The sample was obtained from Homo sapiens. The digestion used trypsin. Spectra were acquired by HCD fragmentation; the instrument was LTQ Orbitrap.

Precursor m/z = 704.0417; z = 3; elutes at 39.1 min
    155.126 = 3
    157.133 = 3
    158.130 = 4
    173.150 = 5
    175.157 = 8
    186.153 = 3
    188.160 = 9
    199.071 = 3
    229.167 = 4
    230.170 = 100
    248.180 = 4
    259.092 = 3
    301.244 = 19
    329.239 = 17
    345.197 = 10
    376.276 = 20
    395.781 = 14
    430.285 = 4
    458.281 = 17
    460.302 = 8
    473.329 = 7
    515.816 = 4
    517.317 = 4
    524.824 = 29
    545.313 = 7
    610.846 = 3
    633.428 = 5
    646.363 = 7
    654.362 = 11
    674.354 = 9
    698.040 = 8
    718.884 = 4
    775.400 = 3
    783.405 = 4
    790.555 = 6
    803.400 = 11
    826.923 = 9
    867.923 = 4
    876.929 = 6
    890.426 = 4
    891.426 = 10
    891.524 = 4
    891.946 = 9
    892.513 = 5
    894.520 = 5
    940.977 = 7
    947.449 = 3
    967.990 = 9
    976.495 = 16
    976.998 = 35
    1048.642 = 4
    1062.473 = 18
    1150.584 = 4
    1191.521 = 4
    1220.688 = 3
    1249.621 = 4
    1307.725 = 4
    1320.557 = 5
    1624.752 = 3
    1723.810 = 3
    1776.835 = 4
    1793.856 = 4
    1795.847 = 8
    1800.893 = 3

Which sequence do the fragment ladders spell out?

Precursor m/z 704.0417 at 3+ works out to 2109.103 Da neutral mass.

y ladder, starting at 19.018 for water plus a proton, read from the C-terminus:
y1 376.276: +357.258 = K(+229.16)
y3 790.555: +414.279 = a gap that fits G + K(+229.16) (order open)
y5 1048.642: +258.087 = possibly E + E
y7 1220.688: +172.046 = a gap that fits D + G (order open)
y8 1307.725: +87.037 = S
Delta mass, final y ion to intact peptide (MH+): 802.39 = a gap that this step does not resolve

Starting from a proton (1.007), the b series reads from the N-terminus:
b1 329.239: +328.232 = V with the terminal +229.16
b2 458.281: +129.042 = E
b3 545.313: +87.032 = S
b4 674.354: +129.041 = E
b5 803.400: +129.046 = E
b6 890.426: +87.026 = S
b7 947.449: +57.023 = G
b8 1062.473: +115.024 = D
b9 1191.521: +129.048 = E
b10 1320.557: +129.036 = E
Step from the last b ion to MH+ less water: 771.54 = a gap that this step does not resolve

Reading, N- to C-terminus: [TMT6plex]-VESEESGDEE{414.279}K[TMT6plex] (unresolved stretches are given as masses).

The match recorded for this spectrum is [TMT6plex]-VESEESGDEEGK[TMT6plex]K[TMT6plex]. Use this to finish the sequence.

414.279 Da is GK[TMT6plex], whose residues add up to 414.279.
The whole peptide comes to 2109.105 Da, against 2109.103 measured.

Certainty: very high, 99%
Peaks accounted for: intact tag = 230.170, EE internal = 259.092, a1+ = 301.244, b1+ = 329.239, y1+ = 376.276, y3++ = 395.781, a2+ = 430.285, b2+ = 458.281, y4++ = 460.302, y5-H2O++ = 515.816, a3+ = 517.317, y5++ = 524.824, b3+ = 545.313, y7++ = 610.846, a4+ = 646.363, y8++ = 654.362, b4+ = 674.354, prec-H2O+++ = 698.040, y9++ = 718.884, a5+ = 775.400, y10++ = 783.405, y3+ = 790.555, b5+ = 803.400, y11++ = 826.923, b12++ = 867.923, b6+ = 890.426, b7+ = 947.449, y5+ = 1048.642, b8+ = 1062.473, b9+ = 1191.521, y7+ = 1220.688, y8+ = 1307.725, b10+ = 1320.557